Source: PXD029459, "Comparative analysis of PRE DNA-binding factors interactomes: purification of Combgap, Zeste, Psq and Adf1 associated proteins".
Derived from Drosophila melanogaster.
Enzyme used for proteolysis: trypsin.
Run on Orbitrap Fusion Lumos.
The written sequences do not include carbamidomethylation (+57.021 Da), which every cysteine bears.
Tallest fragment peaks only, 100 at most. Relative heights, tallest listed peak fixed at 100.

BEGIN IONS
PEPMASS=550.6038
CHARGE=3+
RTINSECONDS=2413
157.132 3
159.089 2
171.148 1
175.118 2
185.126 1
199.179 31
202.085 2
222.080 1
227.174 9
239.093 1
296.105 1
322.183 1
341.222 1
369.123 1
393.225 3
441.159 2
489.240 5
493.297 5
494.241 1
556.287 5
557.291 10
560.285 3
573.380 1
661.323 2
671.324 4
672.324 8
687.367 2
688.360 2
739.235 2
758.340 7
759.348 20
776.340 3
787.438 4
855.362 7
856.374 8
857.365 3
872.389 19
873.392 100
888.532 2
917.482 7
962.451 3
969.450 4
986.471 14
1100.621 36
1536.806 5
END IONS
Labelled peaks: 175.118 is y1 +R; 489.240 is y4 +GQE; 560.285 is y5 +A; 661.323 is y6 +T; 776.340 is y7 +D; 962.451 is y8 +W; 688.360 is b6; 758.340 is y7-H2O; 171.148 is a2; 159.089 is imm. W
Plausible peptides:
* VVTM(ox)QIWDTAGQER | 90%
Formula: C70H112N20O24S
Precursor mass error: +1.0 ppm
Source protein: Ras-related protein Rab7 (Rab7, O76742)
Taxon: Drosophila melanogaster